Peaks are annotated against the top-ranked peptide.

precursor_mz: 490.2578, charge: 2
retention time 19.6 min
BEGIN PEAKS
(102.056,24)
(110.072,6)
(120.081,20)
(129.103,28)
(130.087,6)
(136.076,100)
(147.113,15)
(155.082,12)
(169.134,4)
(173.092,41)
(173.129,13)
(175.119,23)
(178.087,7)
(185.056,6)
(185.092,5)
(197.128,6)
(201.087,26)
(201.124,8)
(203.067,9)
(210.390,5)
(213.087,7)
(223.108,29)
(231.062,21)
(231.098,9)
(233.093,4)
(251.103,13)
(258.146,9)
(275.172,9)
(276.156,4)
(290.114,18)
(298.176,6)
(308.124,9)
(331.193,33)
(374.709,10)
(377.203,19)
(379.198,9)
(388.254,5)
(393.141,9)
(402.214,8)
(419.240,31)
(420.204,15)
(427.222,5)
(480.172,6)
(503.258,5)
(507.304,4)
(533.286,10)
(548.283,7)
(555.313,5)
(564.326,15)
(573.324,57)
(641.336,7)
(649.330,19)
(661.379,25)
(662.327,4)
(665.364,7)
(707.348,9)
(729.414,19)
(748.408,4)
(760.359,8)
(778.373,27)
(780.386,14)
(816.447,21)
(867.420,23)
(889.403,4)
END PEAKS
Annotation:
* 147.11 = y1
* 276.16 = y2
* 377.20 = y3
* 573.32 = y5
* 729.41 = y7
* 816.45 = y8
* 251.10 = b2
* 308.12 = b3
* 129.10 = y1-H2O
* 130.09 = y1-NH3
* 258.15 = y2-H2O
* 555.31 = y5-H2O
* 233.09 = b2-H2O
* 290.11 = b3-H2O
* 223.11 = a2
* 298.18 = int. PVT
* 427.22 = int. PVTE
* 102.06 = imm(E)
* 136.08 = imm(Y)
Best candidate: YSGVPVTEK [0.99]
Mods: none; Elemental formula: C44H70N10O15; Explained intensity: 41%; Backbone bonds with an ion: 7 of 8; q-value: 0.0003; Precursor neutral mass: 978.501 Da; Order taken from the database: P5-V6

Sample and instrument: Biological source: Actinia fragacea. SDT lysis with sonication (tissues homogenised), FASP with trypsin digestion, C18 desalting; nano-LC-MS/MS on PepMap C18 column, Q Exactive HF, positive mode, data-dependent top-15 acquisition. Conditions of this sample: extract: SDT buffer protein extract, trypsin digest. Proteins were subjected to digestion with trypsin. Instrument and fragmentation method: Q Exactive HF, HCD.